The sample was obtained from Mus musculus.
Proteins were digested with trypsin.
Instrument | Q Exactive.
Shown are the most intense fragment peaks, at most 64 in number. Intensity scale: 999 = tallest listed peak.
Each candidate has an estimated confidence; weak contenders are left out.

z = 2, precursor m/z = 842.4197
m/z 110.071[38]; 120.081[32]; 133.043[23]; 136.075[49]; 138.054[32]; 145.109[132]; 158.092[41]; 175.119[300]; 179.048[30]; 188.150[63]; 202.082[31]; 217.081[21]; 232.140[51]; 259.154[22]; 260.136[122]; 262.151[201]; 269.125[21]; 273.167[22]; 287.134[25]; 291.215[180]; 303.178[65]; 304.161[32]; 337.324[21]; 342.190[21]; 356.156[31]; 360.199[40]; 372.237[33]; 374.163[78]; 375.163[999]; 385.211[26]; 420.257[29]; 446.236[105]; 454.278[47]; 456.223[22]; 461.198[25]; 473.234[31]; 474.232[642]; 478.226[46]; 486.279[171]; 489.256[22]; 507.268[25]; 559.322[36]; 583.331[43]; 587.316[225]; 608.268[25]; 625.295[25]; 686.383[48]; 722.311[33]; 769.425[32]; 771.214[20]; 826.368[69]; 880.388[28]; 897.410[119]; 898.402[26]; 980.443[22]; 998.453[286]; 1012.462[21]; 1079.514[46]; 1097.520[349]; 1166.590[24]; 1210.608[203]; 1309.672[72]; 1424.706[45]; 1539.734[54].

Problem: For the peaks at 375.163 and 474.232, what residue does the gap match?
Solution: For a gap of 99.069, the match is valine (V), with residue mass 99.068.

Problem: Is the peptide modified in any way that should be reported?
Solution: Yes, it has an iTRAQ 4-plex tag on the N-terminus.

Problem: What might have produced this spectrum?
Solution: (+144.10)-DDVIVTASNFSSER
ID confidence: very high, 99%

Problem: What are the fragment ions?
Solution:
120.081 → imm(F)
145.109 → tag ion
158.092 → y1-NH3+
175.119 → y1+
202.082 → SN internal
217.081 → SE internal
232.140 → a1+
260.136 → b1+
287.134 → y2-NH3+
304.161 → y2+
374.163 → y3-NH3+
375.163 → b2+
446.236 → a3+
456.223 → b3-H2O+
461.198 → y4-NH3+
474.232 → b3+
478.226 → y4+
559.322 → a4+
587.316 → b4+
608.268 → y5-NH3+
625.295 → y5+
686.383 → b5+
722.311 → y6-NH3+
769.425 → b6-H2O+
826.368 → y7+
897.410 → y8+
980.443 → y9-H2O+
998.453 → y9+
1079.514 → y10-H2O+
1097.520 → y10+
1210.608 → y11+
1309.672 → y12+
1424.706 → y13+

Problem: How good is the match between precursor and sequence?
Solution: The calculated m/z is 842.4189, so the error is +0.9 ppm.

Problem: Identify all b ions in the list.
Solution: b1, b2, b3, b4 and b5.